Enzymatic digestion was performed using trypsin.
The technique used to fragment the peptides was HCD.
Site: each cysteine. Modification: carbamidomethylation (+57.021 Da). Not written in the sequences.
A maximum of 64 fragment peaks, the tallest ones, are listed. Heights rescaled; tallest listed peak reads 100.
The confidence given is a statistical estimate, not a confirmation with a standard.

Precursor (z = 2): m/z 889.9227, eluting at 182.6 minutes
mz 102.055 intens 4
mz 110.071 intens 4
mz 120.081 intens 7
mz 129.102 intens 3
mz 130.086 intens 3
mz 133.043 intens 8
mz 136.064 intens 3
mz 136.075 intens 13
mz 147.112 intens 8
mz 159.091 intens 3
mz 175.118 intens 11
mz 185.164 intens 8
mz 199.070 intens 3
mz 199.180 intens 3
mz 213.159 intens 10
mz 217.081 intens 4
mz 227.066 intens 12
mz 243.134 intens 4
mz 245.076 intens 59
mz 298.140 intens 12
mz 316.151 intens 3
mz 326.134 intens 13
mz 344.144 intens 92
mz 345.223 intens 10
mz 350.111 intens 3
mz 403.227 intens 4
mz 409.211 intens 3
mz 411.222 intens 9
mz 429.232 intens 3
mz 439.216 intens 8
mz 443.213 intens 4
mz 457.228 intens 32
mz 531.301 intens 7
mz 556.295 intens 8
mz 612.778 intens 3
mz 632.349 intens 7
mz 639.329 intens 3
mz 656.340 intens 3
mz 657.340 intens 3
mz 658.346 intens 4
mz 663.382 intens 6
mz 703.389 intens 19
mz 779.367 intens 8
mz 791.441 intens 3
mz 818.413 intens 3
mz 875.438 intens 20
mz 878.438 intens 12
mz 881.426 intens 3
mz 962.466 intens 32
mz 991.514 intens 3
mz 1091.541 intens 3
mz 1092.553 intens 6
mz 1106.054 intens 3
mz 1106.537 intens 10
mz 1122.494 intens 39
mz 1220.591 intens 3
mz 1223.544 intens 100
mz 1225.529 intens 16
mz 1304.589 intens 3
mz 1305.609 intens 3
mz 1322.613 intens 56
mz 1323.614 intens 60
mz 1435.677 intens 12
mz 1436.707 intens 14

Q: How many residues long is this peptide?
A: It contains 16 residues.

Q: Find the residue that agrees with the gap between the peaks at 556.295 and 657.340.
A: Between the peaks lies a gap of 101.045, matching threonine (T), for which the residue mass is 101.048.

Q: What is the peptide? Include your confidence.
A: EDVIVTCSGDATWGLR - high, 99%

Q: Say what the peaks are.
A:
1223.54	y11
344.14	b3
1323.61	y12 isotope
245.08	b2
1322.61	y12
1122.49	y10
457.23	b4
962.47	y9
875.44	y8
703.39	y6
326.13	b3-H2O
227.07	b2-H2O
175.12	y1
345.22	y3
213.16	internal VI
185.16	internal VI-CO
133.04	imm C(cam)
439.22	b4-H2O
556.30	b5
531.30	y4
632.35	y5
217.08	a2
102.06	a1
657.34	b6
429.23	a4
818.41	y7
316.15	a3
159.09	imm W
639.33	b6-H2O

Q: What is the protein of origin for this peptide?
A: Scavenger receptor cysteine-rich type 1 protein M160 (CD163L1, Q9NR16), residues 569 to 584.

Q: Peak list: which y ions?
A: y1, y3, y4, y5, y6, y7, y8, y9, y10, y11 and y12.

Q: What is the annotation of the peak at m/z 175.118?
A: At m/z 175.118 the ion is y1, which denotes the last residue (R), charge 1+.